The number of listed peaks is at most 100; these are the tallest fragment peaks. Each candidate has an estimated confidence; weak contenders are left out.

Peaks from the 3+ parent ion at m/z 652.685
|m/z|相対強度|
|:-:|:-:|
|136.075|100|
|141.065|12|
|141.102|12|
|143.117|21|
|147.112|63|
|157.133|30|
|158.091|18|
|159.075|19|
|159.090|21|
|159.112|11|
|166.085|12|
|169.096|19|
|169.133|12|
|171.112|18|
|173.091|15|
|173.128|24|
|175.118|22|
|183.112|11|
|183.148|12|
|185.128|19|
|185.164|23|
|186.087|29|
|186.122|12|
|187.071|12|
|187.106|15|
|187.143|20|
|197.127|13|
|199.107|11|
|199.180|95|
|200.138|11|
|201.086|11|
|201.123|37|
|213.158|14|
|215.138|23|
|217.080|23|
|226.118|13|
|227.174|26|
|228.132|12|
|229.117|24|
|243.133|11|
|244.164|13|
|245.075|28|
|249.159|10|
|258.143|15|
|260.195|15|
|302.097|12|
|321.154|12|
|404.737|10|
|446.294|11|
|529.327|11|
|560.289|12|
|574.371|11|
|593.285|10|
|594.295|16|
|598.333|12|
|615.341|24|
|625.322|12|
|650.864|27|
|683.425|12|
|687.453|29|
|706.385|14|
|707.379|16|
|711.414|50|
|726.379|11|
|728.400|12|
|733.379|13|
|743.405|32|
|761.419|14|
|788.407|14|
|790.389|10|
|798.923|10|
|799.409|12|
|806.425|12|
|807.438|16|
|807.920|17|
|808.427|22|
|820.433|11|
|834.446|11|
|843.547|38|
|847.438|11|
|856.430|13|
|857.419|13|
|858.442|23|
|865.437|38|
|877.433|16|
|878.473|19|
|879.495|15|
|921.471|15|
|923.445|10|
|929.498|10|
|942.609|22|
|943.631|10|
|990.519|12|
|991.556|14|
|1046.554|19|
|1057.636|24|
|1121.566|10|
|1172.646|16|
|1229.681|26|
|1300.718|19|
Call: LLDEGQAGDN[+0.9840]VGVLLRGTK (prob. 99%)
Modified residues: deamidation on N10
Formula: C83H142N24O30
Theoretical neutral mass: 1955.0324 Da
Intensity explained: 32%
Order not shown by the fragments: G5-Q6, G12-V13, L15-T18
Interpreted peaks: [(147.112, "y1"), (574.371, "y5"), (687.453, "y6"), (843.547, "y8"), (942.609, "y9"), (1057.636, "y10"), (529.327, "y10^2+"), (1172.646, "y11"), (1229.681, "y12"), (615.341, "y12^2+"), (1300.718, "y13"), (650.864, "y13^2+"), (743.405, "y15^2+"), (807.920, "y16^2+"), (865.437, "y17^2+"), (227.174, "b2"), (706.385, "y14-NH3^2+"), (798.923, "y16-H2O^2+"), (799.409, "y16-NH3^2+"), (856.430, "y17-H2O^2+"), (199.180, "a2"), (302.097, "internal DEG"), (808.427, "y16^2+ 13C")]

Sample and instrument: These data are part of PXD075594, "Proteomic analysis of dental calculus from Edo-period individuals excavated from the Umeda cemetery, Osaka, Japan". The sample: organism: Homo sapiens; material: dental calculus (archaeological). Protein cleavage by trypsin. Spectra from Q Exactive Plus, fragmentation method HCD.